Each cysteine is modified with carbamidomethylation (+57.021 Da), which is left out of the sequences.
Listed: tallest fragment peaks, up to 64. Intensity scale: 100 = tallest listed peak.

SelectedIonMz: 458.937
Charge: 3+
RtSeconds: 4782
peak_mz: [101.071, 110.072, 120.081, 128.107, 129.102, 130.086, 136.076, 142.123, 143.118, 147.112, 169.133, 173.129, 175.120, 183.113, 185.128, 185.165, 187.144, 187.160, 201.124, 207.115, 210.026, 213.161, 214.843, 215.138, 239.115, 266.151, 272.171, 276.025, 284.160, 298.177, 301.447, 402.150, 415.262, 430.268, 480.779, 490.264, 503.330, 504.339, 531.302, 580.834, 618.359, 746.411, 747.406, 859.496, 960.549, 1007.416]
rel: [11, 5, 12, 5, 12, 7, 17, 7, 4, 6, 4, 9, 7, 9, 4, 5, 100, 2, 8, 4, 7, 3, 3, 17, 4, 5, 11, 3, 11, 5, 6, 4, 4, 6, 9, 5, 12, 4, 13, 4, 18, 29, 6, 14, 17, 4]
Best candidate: TIVTTLQDSIRK
Confidence: very strong, 99%
PTMs: none | Calculated mass: 1373.7878 Da | Share of listed intensity explained: 67% | Bonds covered: 8 of 11 | Observed mass: 1373.789 Da | Residues whose order the peaks leave open: T1-I2, S9-R11
Fragment annotation:
- 101.07: immonium Q
- 129.10: y1-H2O
- 130.09: y1-NH3
- 147.11: y1
- 173.13: internal VT-CO
- 183.11: internal VT-H2O
- 185.17: internal IV-CO
- 187.14: a2
- 201.12: internal VT
- 213.16: internal IV
- 215.14: b2
- 415.26: b4
- 480.78: y8++
- 503.33: y4
- 531.30: y9++
- 580.83: y10++
- 618.36: y5
- 746.41: y6
- 859.50: y7
- 960.55: y8

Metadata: The sample comes from Sus scrofa domesticus. The protease here was trypsin. Acquired on Q Exactive HF with HCD.